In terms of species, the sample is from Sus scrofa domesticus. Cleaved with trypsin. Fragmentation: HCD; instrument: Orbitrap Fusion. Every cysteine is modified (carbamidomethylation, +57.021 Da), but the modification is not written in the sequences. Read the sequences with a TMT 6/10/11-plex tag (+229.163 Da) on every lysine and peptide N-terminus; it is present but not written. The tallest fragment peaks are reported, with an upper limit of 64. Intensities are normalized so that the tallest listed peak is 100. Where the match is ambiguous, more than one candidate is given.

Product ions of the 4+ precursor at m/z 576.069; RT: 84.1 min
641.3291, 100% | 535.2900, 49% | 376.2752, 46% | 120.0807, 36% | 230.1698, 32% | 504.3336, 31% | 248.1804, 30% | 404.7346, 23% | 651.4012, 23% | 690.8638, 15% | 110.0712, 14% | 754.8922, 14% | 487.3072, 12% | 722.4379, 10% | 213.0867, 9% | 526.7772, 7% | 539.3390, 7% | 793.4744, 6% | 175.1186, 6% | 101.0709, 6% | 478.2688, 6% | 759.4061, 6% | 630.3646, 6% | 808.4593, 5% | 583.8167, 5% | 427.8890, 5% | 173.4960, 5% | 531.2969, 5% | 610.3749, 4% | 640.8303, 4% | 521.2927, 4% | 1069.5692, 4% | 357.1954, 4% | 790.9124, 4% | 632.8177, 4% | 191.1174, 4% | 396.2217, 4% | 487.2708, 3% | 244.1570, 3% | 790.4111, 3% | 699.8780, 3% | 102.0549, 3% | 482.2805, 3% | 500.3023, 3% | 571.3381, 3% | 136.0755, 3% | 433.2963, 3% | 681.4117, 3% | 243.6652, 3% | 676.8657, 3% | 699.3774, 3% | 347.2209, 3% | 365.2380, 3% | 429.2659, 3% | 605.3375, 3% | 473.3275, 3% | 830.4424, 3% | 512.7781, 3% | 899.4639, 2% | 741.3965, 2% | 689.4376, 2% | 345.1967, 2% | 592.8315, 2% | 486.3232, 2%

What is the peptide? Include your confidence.
RLGHDFNPDVQAAFQK [0.99]

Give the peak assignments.
  641.3291 b9++
  535.2900 b7++
  376.2752 y1
  120.0807 Imm-F
  230.1698 intact tag
  504.3336 y2
  404.7346 b5++
  651.4012 y3
  690.8638 b10++
  110.0712 Imm-H
  754.8922 b11++
  487.3072 y2-NH3
  722.4379 y4
  213.0867 int PD
  526.7772 b7-NH3++
  793.4744 y5
  101.0709 Imm-Q
  478.2688 b6++
  808.4593 b5
  583.8167 b8++
  427.8890 b9+++
  1069.5692 b7
  357.1954 b7+++
  790.9124 b12++ isotope
  632.8177 b9-NH3++
  396.2217 b5-NH3++
  244.1570 y2-NH3++
  790.4111 b12++
  347.2209 b4++
  899.4639 b14++
  486.3232 y2-H2O

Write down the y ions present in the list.
y1, y2, y3, y4 and y5.